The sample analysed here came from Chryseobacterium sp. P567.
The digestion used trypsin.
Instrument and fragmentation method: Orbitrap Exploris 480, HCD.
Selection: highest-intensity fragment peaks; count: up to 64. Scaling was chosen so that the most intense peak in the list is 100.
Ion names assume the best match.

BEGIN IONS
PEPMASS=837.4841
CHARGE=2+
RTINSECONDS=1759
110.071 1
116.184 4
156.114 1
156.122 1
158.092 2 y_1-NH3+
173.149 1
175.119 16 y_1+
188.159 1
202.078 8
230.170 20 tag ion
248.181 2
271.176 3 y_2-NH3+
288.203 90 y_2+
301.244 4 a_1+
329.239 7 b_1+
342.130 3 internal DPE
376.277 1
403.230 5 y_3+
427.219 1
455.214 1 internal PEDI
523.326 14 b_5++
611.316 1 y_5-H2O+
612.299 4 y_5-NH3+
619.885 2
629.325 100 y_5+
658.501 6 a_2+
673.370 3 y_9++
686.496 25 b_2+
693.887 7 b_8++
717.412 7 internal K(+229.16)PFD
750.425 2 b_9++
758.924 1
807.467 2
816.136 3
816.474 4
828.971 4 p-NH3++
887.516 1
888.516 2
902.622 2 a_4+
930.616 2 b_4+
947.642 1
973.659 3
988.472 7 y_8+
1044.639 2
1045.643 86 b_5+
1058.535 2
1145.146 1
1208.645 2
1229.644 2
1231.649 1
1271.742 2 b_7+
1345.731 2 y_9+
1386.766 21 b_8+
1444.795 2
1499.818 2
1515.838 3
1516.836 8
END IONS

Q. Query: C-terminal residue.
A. Arginine (R).

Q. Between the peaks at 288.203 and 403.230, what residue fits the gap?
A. The spacing of 115.027 matches aspartate (D), whose residue mass is 115.027.

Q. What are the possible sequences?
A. (+229.16)-VK(+229.16)PFDPEDIR, very strong

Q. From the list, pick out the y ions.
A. y1, y2, y3, y5, y8 and y9.

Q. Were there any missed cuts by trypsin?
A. No, none.